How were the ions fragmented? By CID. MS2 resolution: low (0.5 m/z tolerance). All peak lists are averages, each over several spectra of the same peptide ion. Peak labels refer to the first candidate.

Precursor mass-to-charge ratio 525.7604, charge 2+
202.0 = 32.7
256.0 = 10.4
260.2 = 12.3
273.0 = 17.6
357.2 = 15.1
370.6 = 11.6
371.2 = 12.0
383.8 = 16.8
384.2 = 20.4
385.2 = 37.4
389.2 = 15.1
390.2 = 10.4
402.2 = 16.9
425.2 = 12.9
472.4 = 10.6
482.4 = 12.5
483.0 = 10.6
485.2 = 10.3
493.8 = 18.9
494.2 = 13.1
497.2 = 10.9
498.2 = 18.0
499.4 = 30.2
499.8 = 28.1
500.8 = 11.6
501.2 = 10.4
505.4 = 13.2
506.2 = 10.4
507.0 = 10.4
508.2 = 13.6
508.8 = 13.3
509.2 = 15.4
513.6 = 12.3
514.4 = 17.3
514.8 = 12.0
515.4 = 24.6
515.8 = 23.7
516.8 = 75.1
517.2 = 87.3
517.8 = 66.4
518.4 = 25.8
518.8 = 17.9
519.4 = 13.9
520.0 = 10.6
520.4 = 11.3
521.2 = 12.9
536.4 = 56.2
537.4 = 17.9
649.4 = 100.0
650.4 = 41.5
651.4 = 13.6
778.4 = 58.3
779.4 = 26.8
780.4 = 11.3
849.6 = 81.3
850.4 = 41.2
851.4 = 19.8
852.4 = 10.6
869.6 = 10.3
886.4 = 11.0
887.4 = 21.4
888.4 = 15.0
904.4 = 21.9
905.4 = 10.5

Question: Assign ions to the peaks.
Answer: y(2)+ at 260.2, y(3)+ at 389.2, y(4)+ at 536.4, y(5)+ at 649.4, y(6)+ at 778.4, y(7)+ at 849.6, y(8)++ at 482.4, b(2)+ at 202.0, b(3)+ at 273.0, b(4)+ at 402.2, b(5)+ at 515.4, b(8)+ at 904.4, b(3)-NH3+ at 256.0, b(4)-H2O+ at 384.2, b(5)-H2O+ at 497.2, b(5)-NH3+ at 498.2, b(8)-H2O+ at 886.4, b(8)-NH3+ at 887.4, parent-H2O++ at 517.2, y(4)+ M+1 at 537.4, y(5)+ M+1 at 650.4, y(6)+ M+1 at 779.4, y(7)+ M+1 at 850.4, b(8)-NH3+ M+1 at 888.4, b(8)+ M+1 at 905.4

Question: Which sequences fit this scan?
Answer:
1) SNAEIM(ox)EIK (99%)

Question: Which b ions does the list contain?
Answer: b2, b3, b4, b5 and b8.

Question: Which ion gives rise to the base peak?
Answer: The signal at m/z 649.4 is annotated y(5)+: the last 5 residues (IMEIK), charge 1+.